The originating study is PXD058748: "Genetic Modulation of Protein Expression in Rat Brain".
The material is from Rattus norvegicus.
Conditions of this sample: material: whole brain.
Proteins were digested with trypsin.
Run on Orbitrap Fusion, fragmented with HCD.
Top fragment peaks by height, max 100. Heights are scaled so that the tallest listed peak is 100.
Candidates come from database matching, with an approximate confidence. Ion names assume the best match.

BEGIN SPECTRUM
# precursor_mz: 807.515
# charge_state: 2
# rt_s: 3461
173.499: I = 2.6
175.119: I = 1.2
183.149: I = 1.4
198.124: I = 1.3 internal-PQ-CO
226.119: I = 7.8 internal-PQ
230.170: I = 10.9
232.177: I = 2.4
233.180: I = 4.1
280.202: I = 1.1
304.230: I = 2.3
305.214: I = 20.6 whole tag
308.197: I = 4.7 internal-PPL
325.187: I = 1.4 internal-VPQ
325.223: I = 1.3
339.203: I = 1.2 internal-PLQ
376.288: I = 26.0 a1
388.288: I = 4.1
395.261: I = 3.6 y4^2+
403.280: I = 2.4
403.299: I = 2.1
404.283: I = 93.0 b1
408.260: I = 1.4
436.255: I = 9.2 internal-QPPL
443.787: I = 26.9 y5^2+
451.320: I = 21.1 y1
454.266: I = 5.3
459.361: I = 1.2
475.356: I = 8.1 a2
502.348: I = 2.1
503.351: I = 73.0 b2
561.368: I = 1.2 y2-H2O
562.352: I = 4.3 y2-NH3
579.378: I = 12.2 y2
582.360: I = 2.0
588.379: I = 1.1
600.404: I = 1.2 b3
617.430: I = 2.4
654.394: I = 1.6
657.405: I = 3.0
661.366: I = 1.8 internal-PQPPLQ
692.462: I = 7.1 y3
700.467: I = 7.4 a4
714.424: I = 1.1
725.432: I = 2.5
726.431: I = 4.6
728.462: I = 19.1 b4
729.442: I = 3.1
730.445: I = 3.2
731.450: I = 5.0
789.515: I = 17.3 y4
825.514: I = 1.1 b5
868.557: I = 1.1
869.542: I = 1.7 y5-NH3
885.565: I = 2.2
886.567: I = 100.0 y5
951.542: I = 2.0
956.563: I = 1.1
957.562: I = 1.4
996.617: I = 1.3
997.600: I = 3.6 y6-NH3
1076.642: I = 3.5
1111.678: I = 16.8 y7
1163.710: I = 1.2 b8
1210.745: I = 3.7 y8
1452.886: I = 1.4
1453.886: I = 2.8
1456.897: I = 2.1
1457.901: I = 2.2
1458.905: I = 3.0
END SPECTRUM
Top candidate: [TMTpro]-VVPQPPLQK[TMTpro]
Probability: 0.99
Calculated monoisotopic mass: 1613.0162 Da; Intensity explained: 83%; Cleavages seen: 8 of 8; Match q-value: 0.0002; Protein's organism: Rattus norvegicus; Observed mass: 1613.015 Da; Stretches of unproven order: none